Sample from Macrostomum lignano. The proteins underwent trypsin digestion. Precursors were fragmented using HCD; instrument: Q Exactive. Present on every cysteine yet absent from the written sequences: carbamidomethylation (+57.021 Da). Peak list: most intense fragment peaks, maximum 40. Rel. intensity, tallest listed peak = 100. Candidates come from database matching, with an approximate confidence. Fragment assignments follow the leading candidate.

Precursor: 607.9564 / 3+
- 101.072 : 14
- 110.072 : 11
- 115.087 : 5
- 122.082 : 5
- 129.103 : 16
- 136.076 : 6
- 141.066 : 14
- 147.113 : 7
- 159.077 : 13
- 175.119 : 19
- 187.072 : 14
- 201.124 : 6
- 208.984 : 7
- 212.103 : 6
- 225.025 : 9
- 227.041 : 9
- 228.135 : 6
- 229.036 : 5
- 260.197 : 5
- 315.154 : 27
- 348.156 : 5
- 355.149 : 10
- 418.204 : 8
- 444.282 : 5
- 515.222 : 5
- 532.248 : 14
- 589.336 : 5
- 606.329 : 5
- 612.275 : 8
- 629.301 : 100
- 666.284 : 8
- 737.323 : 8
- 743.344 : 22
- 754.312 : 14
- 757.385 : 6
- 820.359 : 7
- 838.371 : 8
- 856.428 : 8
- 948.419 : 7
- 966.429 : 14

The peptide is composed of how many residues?
The peptide has 16 residues.

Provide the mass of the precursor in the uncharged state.
1820.847 Da, i.e. (m/z − 1.00728) × 3.

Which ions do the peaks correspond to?
Imm-Q = 101.072 | Imm-H = 110.072 | a2 = 159.077 | y1 = 175.119 | b2 = 187.072 | int NP = 212.103 | int LN = 228.135 | y5²⁺ = 315.154 | y3 = 418.204 | y4-NH3 = 515.222 | y4 = 532.248 | y5-NH3 = 612.275 | y5 = 629.301 | b6 = 666.284 | b7 = 737.323 | y6 = 743.344 | b8-H2O = 820.359 | b8 = 838.371 | y7 = 856.428 | b9-H2O = 948.419 | b9 = 966.429

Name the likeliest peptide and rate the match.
{"ADLDNHATQLNPNNER": 0.99}

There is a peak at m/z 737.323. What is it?
The m/z 737.323 peak is b7, meaning the first 7 residues (ADLDNHA), charge 1+.